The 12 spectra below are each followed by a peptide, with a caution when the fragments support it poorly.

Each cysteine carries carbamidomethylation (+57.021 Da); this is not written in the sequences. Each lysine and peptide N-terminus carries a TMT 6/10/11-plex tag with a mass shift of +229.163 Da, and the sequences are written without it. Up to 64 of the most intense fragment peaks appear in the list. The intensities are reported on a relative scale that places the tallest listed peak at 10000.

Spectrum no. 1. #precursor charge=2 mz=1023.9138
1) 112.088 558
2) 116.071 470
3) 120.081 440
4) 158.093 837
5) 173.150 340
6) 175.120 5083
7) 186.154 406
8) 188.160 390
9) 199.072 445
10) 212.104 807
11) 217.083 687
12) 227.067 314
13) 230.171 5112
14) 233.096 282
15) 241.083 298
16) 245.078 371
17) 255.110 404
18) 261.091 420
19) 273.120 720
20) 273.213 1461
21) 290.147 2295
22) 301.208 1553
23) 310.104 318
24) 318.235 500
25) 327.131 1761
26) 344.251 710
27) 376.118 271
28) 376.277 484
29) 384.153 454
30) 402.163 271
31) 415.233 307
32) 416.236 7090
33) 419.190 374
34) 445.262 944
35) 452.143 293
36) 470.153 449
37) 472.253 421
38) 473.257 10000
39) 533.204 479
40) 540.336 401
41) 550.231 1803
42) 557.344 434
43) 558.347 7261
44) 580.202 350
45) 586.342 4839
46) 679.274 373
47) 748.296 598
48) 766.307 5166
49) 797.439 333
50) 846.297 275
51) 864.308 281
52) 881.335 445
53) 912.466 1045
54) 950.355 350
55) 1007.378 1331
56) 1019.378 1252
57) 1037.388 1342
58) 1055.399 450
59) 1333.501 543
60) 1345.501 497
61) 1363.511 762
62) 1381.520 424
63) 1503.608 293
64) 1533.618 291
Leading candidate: ADGIPNDSS(+79.97)DSEMEDR (prob. 0.55) / ADGIPNDS(+79.97)SDSEMEDR (prob. 0.40)
Localization is not certain.
Fragment matches (best match): b3 (473.257) | a4 (558.347) | b2 (416.236) | y6 (766.307) | cleaved tag (230.171) | y1 (175.120) | b4 (586.342) | y2 (290.147) | y4 (550.231) | PND internal (327.131) | b1 (301.208) | a1 (273.213) | y9-H3PO4 (1037.388) | b7 (912.466) | a3 (445.262) | y1-NH3 (158.093) | PN internal (212.104) | y12-H3PO4 (1363.511) | y2-NH3 (273.120) | SE internal (217.083) | y6-H2O (748.296) | imm. R-NH3 (112.088) | y4-NH3 (533.204) | y7 (881.335) | SE-H2O internal (199.072) | EM internal (261.091) | y3 (419.190) | y5 (679.274) | ED internal (245.078) | y8-H3PO4 (950.355) | b6 (797.439) | ED-H2O internal (227.067) | y14-H3PO4 (1533.618) | EM-CO internal (233.096) | y7-NH3 (864.308) | y3-NH3 (402.163) | MED internal (376.118)

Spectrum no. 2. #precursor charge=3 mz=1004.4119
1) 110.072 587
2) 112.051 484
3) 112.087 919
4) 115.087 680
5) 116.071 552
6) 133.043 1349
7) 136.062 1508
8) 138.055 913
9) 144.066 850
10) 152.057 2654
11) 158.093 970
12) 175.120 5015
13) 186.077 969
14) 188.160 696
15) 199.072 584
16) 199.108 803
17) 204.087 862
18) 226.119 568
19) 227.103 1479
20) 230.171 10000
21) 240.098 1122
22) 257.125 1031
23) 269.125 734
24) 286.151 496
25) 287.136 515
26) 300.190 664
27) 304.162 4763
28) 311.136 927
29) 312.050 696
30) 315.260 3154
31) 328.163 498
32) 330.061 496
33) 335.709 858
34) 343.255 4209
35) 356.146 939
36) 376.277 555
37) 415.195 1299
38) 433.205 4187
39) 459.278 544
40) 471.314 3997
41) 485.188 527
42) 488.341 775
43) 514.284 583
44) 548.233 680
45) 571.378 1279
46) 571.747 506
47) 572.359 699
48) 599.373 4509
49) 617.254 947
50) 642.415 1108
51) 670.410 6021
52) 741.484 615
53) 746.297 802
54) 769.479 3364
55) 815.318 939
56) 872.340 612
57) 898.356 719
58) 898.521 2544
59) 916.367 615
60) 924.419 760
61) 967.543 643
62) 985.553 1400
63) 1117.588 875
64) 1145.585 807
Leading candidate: IQQAVESCPEEEGGRTS(+79.97)ES(+79.97)DEER (prob. 0.65) / IQQAVESCPEEEGGRT(+79.97)SES(+79.97)DEER (prob. 0.30)
Localization is not certain.
Fragment matches (best match): cleaved tag (230.171) | b4 (670.410) | y1 (175.120) | y2 (304.162) | b3 (599.373) | b1 (343.255) | y3 (433.205) | b2 (471.314) | b5 (769.479) | a1 (315.260) | b6 (898.521) | PE internal (227.103) | b7 (985.553) | imm. C(cam) (133.043) | y3-H2O (415.195) | a3 (571.378) | a4 (642.415) | QQ internal (257.125) | y1-NH3 (158.093) | y5-H3PO4 (617.254) | PEE internal (356.146) | imm. R-NH3 (112.087) | a8 (1117.588) | b8 (1145.585) | PE-CO internal (199.108) | y6-H3PO4 (746.297) | y4 (548.233) | b7-H2O (967.543) | a5 (741.484) | PEEE internal (485.188) | y2-NH3 (287.136) | QQA internal (328.163) | y2-H2O (286.151)

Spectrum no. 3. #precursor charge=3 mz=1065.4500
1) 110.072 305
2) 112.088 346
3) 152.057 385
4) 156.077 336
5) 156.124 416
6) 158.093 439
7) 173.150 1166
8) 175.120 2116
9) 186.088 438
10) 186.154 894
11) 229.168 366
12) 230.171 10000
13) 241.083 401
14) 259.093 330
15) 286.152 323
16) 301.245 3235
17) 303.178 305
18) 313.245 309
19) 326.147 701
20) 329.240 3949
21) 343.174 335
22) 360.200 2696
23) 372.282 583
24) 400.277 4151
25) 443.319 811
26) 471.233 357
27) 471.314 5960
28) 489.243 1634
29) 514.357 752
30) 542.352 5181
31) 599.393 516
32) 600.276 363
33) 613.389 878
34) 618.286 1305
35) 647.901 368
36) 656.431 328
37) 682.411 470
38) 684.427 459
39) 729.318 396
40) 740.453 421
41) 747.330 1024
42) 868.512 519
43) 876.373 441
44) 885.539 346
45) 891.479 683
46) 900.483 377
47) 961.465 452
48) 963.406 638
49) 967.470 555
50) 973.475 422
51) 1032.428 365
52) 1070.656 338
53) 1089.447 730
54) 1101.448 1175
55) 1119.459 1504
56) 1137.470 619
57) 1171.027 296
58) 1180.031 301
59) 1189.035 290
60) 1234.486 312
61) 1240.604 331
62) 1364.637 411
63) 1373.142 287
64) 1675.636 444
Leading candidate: VAAAPTQKS(+79.97)SSS(+79.97)EDSS(+79.97)SEEEEGQR (prob. 0.20) / VAAAPTQKS(+79.97)S(+79.97)SSEDSS(+79.97)SEEEEGQR (prob. 0.20) / VAAAPTQKS(+79.97)SS(+79.97)SEDSS(+79.97)SEEEEGQR (prob. 0.15) / VAAAPTQKS(+79.97)SSS(+79.97)EDS(+79.97)SSEEEEGQR (prob. 0.05) / something else (prob. 0.40)
Localization is not certain.
Fragment matches (best match): cleaved tag (230.171) | b3 (471.314) | b4 (542.352) | b2 (400.277) | b1 (329.240) | a1 (301.245) | y3 (360.200) | y1 (175.120) | y4 (489.243) | y10-H3PO4 (1119.459) | y5 (618.286) | y6 (747.330) | b8++ (613.389) | a3 (443.319) | a4 (514.357) | y8 (963.406) | a2 (372.282) | b7 (868.512) | PTQK internal (684.427) | y7 (876.373) | y1-NH3 (158.093) | GQ internal (186.088) | b6 (740.453) | EE-H2O internal (241.083) | y6-H2O (729.318) | b9-H3PO4++ (647.901) | y9-H3PO4 (1032.428) | y5-H2O (600.276) | y4-H2O (471.233) | imm. R-NH3 (112.088) | y3-NH3 (343.174) | EE internal (259.093) | y2-NH3 (286.152) | y11-H3PO4 (1234.486) | y2 (303.178)

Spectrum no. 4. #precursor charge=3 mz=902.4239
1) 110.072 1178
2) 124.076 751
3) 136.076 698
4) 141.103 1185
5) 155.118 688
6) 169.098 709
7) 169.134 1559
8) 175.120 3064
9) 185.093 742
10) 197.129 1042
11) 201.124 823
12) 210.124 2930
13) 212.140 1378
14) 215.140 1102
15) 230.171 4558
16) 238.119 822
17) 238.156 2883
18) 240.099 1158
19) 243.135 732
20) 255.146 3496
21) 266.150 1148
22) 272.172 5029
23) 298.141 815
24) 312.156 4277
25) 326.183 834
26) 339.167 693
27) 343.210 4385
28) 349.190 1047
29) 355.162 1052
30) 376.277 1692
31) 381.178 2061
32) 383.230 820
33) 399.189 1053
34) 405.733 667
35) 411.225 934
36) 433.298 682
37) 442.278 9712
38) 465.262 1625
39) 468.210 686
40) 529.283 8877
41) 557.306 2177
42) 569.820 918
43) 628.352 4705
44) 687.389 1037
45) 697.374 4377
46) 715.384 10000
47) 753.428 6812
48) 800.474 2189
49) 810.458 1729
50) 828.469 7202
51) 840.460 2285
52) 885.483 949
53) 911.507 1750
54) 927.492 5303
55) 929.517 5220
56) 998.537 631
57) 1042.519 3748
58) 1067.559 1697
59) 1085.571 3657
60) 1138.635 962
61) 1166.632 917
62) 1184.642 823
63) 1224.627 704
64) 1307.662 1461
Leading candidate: PSDVSLTSS(+79.97)VTS(+79.97)LDSSPVDVAPR (prob. 0.35) / PSDVSLTSSVT(+79.97)S(+79.97)LDSSPVDVAPR (prob. 0.25) / PSDVSLTS(+79.97)SVTS(+79.97)LDSSPVDVAPR (prob. 0.15) / PSDVSLTSS(+79.97)VT(+79.97)SLDSSPVDVAPR (prob. 0.10)
Localization is not certain.
Fragment matches (best match): b5 (715.384) | y4 (442.278) | b3 (529.283) | b6 (828.469) | y7 (753.428) | y9 (927.492) | b7 (929.517) | y2 (272.172) | b4 (628.352) | cleaved tag (230.171) | y3 (343.210) | b5-H2O (697.374) | PVD internal (312.156) | y10 (1042.519) | b9-H3PO4 (1085.571) | y2-NH3 (255.146) | y1 (175.120) | y8 (840.460) | a6 (800.474) | y5 (557.306) | b7-H2O (911.507) | b6-H2O (810.458) | PV-CO internal (169.134) | AP-CO internal (141.103) | LT internal (215.140) | SPVD internal (399.189) | PV internal (197.129) | a5 (687.389) | PVDV internal (411.225) | y3-NH3 (326.183) | b10-H3PO4 (1184.642) | SL internal (201.124) | SP internal (185.093) | AP internal (169.098) | y12-H3PO4 (1224.627) | b8-H2O (998.537)

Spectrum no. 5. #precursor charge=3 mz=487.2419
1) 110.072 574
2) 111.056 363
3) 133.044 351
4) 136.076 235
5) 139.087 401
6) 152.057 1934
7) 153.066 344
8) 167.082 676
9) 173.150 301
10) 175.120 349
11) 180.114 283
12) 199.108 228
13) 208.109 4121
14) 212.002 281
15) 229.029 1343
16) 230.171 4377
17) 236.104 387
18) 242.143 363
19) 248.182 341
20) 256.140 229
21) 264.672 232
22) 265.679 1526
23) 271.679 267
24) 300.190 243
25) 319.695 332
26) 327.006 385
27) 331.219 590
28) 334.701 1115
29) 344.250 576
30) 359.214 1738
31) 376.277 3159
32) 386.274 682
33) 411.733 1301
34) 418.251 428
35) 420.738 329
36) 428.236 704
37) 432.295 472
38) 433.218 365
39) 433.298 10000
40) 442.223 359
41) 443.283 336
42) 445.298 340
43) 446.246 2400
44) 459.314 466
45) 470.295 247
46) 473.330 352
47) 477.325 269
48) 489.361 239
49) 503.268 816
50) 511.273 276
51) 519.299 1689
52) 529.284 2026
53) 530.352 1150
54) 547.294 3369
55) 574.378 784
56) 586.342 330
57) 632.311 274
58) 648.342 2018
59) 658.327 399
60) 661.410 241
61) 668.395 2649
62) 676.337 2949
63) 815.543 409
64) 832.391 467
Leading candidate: ESTESS(+79.97)PGK (prob. 0.90) / ESTES(+79.97)SPGK (prob. 0.10)
Localization is not certain.
Fragment matches (best match): y2 (433.298) | cleaved tag (230.171) | b3 (547.294) | y1 (376.277) | b4 (676.337) | b2 (446.246) | b3-H2O (529.284) | a4 (648.342) | b1 (359.214) | a3 (519.299) | y3++ (265.679) | y3 (530.352) | b2-H2O (428.236) | a1 (331.219) | b6-H3PO4 (832.391) | a2 (418.251) | b4-H2O (658.327) | y4-H3PO4++ (300.190)

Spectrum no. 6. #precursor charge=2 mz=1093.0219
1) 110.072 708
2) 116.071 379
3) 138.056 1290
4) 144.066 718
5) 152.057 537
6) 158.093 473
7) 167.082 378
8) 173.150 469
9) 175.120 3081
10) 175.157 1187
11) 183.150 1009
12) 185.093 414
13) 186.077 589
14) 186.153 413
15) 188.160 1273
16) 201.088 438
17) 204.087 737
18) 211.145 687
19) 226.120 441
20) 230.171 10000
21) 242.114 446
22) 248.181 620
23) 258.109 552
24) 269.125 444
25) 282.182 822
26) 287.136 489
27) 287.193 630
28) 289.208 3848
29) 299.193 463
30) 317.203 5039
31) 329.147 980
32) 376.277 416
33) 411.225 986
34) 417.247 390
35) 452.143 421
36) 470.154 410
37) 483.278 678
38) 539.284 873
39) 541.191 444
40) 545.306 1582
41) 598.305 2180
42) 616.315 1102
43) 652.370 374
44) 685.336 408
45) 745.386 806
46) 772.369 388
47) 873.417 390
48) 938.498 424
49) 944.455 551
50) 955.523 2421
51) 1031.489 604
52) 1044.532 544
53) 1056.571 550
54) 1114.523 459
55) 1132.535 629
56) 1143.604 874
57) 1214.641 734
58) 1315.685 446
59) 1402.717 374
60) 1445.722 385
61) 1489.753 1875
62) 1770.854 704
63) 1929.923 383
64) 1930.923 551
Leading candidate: SPS(+79.97)DSSTASTPIAEQIER (prob. 0.75) / SPSDS(+79.97)STASTPIAEQIER (prob. 0.15) / S(+79.97)PSDSSTASTPIAEQIER (prob. 0.10)
Localization is not certain.
Fragment matches (best match): cleaved tag (230.171) | b1 (317.203) | a1 (289.208) | y1 (175.120) | y8 (955.523) | b4-H3PO4 (598.305) | y14 (1489.753) | y4 (545.306) | PI-CO internal (183.150) | PIAE internal (411.225) | AEQ internal (329.147) | y10 (1143.604) | PIAEQ internal (539.284) | PIA internal (282.182) | y6 (745.386) | y11 (1214.641) | y17-H3PO4 (1770.854) | PI internal (211.145) | b3-H3PO4 (483.278) | b10-H3PO4 (1132.535) | b9-H3PO4 (1031.489) | EQ internal (258.109) | b8-H3PO4 (944.455) | y9 (1056.571) | y2-NH3 (287.136) | y1-NH3 (158.093) | y12 (1315.685) | AE internal (201.088) | y8-NH3 (938.498) | b5-H3PO4 (685.336) | b7-H3PO4 (873.417) | y3 (417.247) | b6-H3PO4 (772.369) | PIAEQI internal (652.370) | y13 (1402.717)

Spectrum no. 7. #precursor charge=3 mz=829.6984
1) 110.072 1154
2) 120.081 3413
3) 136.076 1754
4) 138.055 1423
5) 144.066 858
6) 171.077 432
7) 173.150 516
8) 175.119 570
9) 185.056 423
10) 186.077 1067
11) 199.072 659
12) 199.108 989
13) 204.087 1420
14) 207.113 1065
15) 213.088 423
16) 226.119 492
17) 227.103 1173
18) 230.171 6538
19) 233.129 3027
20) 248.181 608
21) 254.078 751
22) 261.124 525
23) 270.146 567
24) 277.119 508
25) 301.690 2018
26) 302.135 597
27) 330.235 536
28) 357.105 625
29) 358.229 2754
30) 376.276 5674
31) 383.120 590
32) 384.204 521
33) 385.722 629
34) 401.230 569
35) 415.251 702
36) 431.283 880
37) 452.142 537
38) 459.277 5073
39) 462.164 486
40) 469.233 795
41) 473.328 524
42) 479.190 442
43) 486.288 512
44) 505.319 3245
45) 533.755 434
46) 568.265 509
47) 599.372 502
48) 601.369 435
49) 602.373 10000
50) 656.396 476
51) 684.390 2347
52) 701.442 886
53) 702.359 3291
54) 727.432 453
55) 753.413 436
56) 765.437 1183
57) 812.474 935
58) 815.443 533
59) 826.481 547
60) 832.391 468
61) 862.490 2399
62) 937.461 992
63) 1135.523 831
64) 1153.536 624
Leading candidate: unknown

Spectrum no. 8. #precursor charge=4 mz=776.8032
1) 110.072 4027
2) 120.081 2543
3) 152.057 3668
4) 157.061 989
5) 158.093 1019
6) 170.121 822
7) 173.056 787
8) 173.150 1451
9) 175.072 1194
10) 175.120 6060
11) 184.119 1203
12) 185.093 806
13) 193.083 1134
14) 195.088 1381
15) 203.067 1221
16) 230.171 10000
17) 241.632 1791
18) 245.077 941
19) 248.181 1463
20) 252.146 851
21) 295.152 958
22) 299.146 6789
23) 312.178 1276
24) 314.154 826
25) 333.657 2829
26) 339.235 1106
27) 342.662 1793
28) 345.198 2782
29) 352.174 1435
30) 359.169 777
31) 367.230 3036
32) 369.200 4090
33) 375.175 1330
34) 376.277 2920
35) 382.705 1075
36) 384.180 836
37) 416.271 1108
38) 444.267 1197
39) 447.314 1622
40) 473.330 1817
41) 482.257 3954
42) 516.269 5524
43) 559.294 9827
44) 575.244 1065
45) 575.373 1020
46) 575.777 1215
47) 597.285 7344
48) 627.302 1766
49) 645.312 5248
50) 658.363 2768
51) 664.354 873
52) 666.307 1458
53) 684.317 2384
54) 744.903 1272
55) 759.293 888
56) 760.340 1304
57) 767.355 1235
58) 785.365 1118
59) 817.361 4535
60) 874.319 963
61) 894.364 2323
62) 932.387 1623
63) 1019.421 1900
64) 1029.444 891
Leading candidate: HDDSTEDS(+79.97)DTDRSDAESDGDEFGHR (prob. 0.50) / HDDSTEDSDTDRS(+79.97)DAESDGDEFGHR (prob. 0.25) / HDDSTEDSDT(+79.97)DRSDAESDGDEFGHR (prob. 0.20)
Localization is not certain.
Fragment matches (best match): cleaved tag (230.171) | b3 (597.285) | b3++ (299.146) | y1 (175.120) | y4 (516.269) | y5 (645.312) | y7 (817.361) | y3 (369.200) | imm. H (110.072) | b2 (482.257) | b1 (367.230) | b4-H2O++ (333.657) | imm. F (120.081) | b4 (684.317) | b14-H3PO4++ (894.364) | y9 (1019.421) | b4++ (342.662) | b2++ (241.632) | y5-H2O (627.302) | y8 (932.387) | b4-H2O (666.307) | y3-NH3 (352.174) | GH internal (195.088) | y6 (760.340) | y2 (312.178) | b5-H2O (767.355) | DS internal (203.067) | b1++ (184.119) | DS-CO internal (175.072) | b5 (785.365) | a1 (339.235) | y1-NH3 (158.093) | y2-NH3 (295.152) | ED internal (245.077) | b7 (1029.444) | b5-H2O++ (384.180) | y5-H2O++ (314.154) | DG internal (173.056) | DRS internal (359.169)

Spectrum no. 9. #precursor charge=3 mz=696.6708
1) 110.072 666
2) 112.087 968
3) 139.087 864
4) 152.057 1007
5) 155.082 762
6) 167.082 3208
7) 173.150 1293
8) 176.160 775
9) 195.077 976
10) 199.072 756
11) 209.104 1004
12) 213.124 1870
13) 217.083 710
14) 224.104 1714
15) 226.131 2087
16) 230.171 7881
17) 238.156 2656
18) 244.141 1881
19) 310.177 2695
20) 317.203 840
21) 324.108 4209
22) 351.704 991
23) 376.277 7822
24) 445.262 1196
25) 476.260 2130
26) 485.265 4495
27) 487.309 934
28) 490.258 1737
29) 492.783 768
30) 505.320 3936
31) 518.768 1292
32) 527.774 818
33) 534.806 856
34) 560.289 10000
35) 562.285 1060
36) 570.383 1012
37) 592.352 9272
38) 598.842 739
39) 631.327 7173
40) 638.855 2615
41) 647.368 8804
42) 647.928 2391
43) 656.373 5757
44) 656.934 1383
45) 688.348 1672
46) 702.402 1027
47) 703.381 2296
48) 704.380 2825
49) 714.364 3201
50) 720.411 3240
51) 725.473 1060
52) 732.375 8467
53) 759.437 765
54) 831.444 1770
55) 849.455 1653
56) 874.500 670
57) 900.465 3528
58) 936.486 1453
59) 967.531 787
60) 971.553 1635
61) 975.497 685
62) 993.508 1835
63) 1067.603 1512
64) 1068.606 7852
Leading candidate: SQDATVS(+79.97)PGSEQSEK (prob. 0.99)
Fragment matches: b3 (560.289) | y3 (592.352) | b5 (732.375) | cleaved tag (230.171) | y1 (376.277) | b4 (631.327) | y2 (505.320) | b7-H3PO4 (900.465) | y4 (720.411) | b5-H2O (714.364) | a5 (704.380) | y4-NH3 (703.381) | y7 (993.508) | b6 (831.444) | y5 (849.455) | y6 (936.486) | b2 (445.262) | y4-H2O (702.402) | y4-H2O++ (351.704) | y2-H2O (487.309) | b1 (317.203) | PG internal (155.082) | SE-H2O internal (199.072) | SE internal (217.083) | y7-H2O (975.497)

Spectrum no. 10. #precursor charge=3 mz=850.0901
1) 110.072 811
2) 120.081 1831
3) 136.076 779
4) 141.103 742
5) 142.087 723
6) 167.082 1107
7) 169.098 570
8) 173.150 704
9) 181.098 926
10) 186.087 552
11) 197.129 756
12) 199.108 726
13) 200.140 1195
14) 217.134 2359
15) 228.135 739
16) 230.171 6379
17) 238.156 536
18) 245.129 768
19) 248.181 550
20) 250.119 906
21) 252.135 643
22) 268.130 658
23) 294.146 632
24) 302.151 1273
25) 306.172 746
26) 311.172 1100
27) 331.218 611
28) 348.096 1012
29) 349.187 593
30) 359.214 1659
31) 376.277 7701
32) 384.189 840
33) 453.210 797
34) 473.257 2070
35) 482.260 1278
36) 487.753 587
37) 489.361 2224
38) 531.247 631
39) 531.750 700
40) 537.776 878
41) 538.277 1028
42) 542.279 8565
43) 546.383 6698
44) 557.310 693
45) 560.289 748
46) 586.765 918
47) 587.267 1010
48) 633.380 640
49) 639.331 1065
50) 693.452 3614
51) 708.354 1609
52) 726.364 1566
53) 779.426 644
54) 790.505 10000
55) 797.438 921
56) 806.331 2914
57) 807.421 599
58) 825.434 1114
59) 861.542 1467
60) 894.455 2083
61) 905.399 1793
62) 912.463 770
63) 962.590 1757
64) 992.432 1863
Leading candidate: ENS(+79.97)PSVS(+79.97)PTANITAPFGLK (prob. 0.65) / ENS(+79.97)PSVSPT(+79.97)ANITAPFGLK (prob. 0.20) / ENSPS(+79.97)VS(+79.97)PTANITAPFGLK (prob. 0.05)
Localization is not certain.
Fragment matches (best match): y5 (790.505) | b3-H3PO4 (542.279) | y1 (376.277) | y3 (546.383) | cleaved tag (230.171) | y4 (693.452) | b5-H2O (806.331) | PF-CO internal (217.134) | y2 (489.361) | b2 (473.257) | b7-H3PO4 (992.432) | imm. F (120.081) | b6-H2O (905.399) | y7 (962.590) | b1 (359.214) | b5-H3PO4 (726.364) | y6 (861.542) | PFG internal (302.151) | NI-CO internal (200.140) | b6-H3PO4 (825.434) | b4-H3PO4 (639.331) | PT-H2O internal (181.098) | PTAN internal (384.189) | PF internal (245.129) | AP-CO internal (141.103) | NI internal (228.135) | PT internal (199.108) | a1 (331.218) | AP internal (169.098) | AN internal (186.087)

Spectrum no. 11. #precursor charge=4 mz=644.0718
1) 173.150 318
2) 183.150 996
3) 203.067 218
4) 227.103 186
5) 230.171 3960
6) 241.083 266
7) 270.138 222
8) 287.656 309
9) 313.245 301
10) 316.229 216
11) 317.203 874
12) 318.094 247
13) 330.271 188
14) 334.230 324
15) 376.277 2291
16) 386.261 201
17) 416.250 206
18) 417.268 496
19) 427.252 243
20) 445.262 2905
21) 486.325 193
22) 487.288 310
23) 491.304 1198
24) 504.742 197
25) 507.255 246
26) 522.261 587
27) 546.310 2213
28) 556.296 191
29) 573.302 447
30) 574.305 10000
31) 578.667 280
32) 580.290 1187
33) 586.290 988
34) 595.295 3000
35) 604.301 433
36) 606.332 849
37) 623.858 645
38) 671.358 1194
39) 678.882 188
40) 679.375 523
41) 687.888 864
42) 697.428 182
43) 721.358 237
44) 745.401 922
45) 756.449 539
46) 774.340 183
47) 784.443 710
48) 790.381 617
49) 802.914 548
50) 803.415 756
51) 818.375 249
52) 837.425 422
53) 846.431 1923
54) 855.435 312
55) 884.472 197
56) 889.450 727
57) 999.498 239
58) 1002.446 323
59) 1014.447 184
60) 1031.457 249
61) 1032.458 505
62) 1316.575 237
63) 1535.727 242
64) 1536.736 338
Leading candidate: unidentified

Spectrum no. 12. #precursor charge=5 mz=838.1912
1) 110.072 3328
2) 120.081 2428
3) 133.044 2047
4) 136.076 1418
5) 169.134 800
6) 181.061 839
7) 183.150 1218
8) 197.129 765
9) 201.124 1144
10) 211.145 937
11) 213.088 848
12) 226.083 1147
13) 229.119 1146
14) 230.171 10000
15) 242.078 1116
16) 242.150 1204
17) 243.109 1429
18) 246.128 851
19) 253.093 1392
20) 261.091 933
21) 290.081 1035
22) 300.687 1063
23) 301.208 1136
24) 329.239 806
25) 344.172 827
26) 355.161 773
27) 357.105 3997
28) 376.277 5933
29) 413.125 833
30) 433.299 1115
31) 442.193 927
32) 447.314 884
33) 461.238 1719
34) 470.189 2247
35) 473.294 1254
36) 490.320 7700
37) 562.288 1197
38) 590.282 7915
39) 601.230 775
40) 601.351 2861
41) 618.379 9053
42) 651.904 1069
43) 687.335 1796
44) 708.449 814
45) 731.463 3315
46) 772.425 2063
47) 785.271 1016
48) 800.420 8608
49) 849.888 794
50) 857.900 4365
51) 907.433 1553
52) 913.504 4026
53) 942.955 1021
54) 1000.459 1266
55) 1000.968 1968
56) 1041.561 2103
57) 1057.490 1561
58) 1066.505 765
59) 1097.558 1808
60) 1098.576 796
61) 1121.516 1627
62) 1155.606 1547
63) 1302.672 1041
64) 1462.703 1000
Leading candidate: ACEPIIQNFCHDVADNQIDS(+79.97)GDLMECLIQNK as its M+1 isotope (prob. 0.99)
Fragment matches: cleaved tag (230.171) | y3 (618.379) | b5 (800.420) | b3 (590.282) | y2 (490.320) | y1 (376.277) | b12++ (857.900) | b6 (913.504) | imm. H (110.072) | y4 (731.463) | y3-NH3 (601.351) | imm. F (120.081) | b7 (1041.561) | a5 (772.425) | imm. C(cam) (133.044) | b15++ isotope (1000.968) | b4 (687.335) | b2 (461.238) | b17++ (1121.516) | b16++ (1057.490) | b13++ (907.433) | b8 (1155.606) | QN internal (243.109) | HD internal (253.093) | b15++ (1000.459) | y2-NH3 (473.294) | PI-CO internal (183.150) | IQ internal (242.150) | a3 (562.288) | ID internal (229.119) | ID-CO internal (201.124) | b1 (301.208) | b9 (1302.672) | CE internal (290.081) | b14++ (942.955) | b10 (1462.703) | PI internal (211.145) | ME internal (261.091) | CHD internal (413.125) | y12-H2O++ (849.888)

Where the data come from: The material is from Mus musculus. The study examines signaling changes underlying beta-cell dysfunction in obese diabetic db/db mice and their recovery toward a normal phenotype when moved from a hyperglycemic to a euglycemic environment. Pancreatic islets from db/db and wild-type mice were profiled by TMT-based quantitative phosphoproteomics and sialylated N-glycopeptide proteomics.